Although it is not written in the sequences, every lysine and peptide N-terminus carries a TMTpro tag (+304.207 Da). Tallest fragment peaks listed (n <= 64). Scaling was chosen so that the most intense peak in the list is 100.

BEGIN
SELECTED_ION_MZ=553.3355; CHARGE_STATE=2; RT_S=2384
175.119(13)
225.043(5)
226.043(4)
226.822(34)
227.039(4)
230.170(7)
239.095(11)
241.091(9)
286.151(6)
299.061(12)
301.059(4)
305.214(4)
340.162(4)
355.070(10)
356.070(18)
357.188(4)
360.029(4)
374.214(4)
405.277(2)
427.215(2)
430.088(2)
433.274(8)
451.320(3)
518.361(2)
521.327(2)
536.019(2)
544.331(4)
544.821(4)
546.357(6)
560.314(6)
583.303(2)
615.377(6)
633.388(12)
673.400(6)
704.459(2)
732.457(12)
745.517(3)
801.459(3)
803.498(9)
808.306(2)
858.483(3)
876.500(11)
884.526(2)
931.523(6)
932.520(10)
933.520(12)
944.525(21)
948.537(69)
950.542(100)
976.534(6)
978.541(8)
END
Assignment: QLSVAQR (very high, 99%)
PTMs: only the fixed ones
Formula: C41[13C]7H85N13[15N]2O14
Precursor error: -1.0 ppm
Explained intensity: 22%
Bond coverage: 6 of 6
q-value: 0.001
Stretches of unproven order: none
Assignments:
175.119: y1
732.457: b4
633.388: b3
803.498: b5
433.274: b1
673.400: y6
546.357: b2
615.377: b3-H2O
560.314: y5
286.151: y2-NH3
544.821: prec-NH3++
544.331: prec-H2O++
357.188: y3-NH3
305.214: intact tag
374.214: y3
405.277: a1
518.361: a2
704.459: a4

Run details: Proteolysis was carried out with trypsin. Measured on Orbitrap Fusion Lumos.